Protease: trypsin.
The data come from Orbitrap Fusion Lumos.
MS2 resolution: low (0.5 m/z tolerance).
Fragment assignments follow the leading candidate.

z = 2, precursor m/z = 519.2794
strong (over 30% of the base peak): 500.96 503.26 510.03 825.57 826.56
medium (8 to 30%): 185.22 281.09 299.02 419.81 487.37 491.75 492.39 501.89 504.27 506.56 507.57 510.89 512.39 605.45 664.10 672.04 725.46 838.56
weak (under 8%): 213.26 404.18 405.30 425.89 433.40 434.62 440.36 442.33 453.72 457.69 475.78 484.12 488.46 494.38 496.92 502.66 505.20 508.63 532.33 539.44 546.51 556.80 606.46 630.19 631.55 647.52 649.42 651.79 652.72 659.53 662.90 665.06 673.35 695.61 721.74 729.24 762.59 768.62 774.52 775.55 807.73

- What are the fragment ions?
  y4 = 492.39, y5 +I = 605.45, y6 +Y = 768.62, y7 +G = 825.57, b2 +LV = 213.26, b4 +GY = 433.40, b5 +I = 546.51, b6 +T = 647.52, b7 +D = 762.59, a2 = 185.22, precursor-H2O 2+ = 510.03, y7 iso1 = 826.56

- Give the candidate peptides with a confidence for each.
  LVGYITDEK
Conf.: almost certain
Next best: none